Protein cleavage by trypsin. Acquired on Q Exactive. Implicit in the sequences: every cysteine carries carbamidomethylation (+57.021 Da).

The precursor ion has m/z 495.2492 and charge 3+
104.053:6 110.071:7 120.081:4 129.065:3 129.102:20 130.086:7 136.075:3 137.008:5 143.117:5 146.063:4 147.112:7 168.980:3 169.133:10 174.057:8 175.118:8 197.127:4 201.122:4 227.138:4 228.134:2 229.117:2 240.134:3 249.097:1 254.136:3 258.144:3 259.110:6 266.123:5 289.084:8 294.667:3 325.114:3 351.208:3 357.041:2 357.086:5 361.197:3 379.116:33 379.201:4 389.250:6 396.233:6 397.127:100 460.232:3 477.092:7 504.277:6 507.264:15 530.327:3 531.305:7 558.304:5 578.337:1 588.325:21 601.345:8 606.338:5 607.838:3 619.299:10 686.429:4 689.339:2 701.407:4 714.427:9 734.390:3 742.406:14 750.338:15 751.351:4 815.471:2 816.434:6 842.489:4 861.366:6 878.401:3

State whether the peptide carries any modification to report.
None.

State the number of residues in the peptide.
Peptide length = 12 residues.

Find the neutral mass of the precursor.
By the relation M = (m/z − 1.00728) × 3, M is 1482.726 Da.

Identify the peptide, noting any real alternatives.
HQLQVQMDDTLR
Confidence in the match: 99%

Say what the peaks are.
M immonium	104.053
H immonium	110.071
y1	175.118
b2-NH3	249.097
b4++	254.136
b2	266.123
b5-H2O++	294.667
a3	351.208
b3-H2O	361.197
y3	389.250
y4	504.277
b4	507.264
a5	578.337
b5-H2O	588.325
b5	606.338
y5	619.299
b6	734.390
y6	750.338
y7-NH3	861.366
y7	878.401

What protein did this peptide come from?
Early endosome antigen 1 (EEA1, A0A5F7ZEM7, Macaca mulatta), residues 941 to 952; number of other genes with the same peptide: 1.

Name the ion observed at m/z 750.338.
For m/z 750.338, the assignment is y6: the last 6 residues (MDDTLR), charge 1+.

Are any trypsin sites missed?
No missed cleavages.